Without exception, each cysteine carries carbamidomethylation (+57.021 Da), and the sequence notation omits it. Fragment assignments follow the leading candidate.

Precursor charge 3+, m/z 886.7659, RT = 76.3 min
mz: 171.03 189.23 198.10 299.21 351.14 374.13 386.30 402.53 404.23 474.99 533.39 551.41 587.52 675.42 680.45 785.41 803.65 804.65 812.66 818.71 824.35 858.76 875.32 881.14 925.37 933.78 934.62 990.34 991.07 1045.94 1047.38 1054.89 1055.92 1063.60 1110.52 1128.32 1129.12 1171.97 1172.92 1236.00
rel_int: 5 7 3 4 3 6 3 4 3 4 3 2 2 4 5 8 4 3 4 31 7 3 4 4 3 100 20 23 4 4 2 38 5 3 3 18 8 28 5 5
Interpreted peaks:
y16(2+)	933.78
y18(2+)	1054.89
y20(2+)	1171.97
y17(2+)	990.34
y19(2+)	1128.32
b2	189.23
b6	680.45
y21(2+)	1236.00
y7	803.65
y7(2+)	402.53
b3-H2O	299.21
y6	675.42
b4	404.23
b4-H2O	386.30
b5-H2O	533.39
y7 13C	804.65
b5	551.41
Rank 1: STQSFEIPAEFREFADKSVDQAR
Confidence: probable
Alternative assignments: nothing close
Mods: none
Molecular formula: C116H176N32O40
Theoretical neutral mass: 2657.2722 Da
Precursor error: +1.4 ppm
Cleavages seen: 8 of 22
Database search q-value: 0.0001

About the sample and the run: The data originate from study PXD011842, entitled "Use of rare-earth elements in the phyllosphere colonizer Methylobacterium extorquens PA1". organism=Methylorubrum extorquens PA1. Conditions of this sample: strain: PA1; material: bacterial cells. The proteins were cleaved with trypsin. Spectra were recorded on Orbitrap Fusion using HCD fragmentation. Fragment masses are of low resolution, good to about 0.5 m/z.